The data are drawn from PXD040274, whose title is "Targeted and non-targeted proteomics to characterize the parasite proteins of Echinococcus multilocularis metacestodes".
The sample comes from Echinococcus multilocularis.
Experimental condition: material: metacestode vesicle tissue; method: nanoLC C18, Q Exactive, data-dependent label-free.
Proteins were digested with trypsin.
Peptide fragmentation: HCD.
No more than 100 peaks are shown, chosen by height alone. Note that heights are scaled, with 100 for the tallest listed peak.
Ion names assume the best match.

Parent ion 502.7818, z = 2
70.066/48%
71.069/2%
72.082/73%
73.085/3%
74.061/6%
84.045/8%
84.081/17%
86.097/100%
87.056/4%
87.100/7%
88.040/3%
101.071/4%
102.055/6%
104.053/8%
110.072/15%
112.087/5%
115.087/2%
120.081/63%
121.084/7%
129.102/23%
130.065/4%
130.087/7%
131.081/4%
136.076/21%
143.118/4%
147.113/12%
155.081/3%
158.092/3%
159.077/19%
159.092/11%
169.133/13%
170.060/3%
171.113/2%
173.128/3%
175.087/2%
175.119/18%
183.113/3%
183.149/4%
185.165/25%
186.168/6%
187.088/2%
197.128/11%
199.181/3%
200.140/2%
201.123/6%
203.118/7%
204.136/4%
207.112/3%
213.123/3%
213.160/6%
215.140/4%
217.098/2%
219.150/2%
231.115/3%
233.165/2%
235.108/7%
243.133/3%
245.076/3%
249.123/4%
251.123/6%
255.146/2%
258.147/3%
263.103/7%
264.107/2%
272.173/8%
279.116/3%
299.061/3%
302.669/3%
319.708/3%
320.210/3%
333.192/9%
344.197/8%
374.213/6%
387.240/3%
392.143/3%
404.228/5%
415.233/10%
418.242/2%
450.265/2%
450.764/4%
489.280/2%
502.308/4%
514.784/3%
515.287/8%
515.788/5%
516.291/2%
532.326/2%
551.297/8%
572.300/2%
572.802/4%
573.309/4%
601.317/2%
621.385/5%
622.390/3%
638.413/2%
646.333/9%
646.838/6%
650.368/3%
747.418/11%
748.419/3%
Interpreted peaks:
  147.113 y1+ +K
  333.192 y2+ +W
  404.228 y3+ +A
  551.297 y4+ +F
  650.368 y5+ +V
  747.418 y6+ +P
  374.213 y6++
  159.077 b2+ +TG
  258.147 b3+ +V
  129.102 y1-H2O+
  130.087 y1-NH3+
  415.233 y7-NH3++
  74.061 a1+
  131.081 a2+
  344.197 internal-PVF
  601.317 internal-PVFAW
  70.066 imm. P
  72.082 imm. V
  84.081 imm. K-NH3
  120.081 imm. F
  159.092 imm. W
  71.069 imm. P 13C
  73.085 imm. V 13C
  121.084 imm. F 13C
  748.419 y6+ 13C
Candidates, best first:
1) TGVPVFAWK (99%)
Mods: none | Error: -0.1 ppm | Bond coverage: 7 of 8 | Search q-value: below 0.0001 | Protein: Adenosylhomocysteinase (EmuJ_000076900, A0A087VXV3) | Protein's organism: Echinococcus multilocularis | Measured neutral mass: 1003.549 Da | Residues the ladder does not order: T1-G2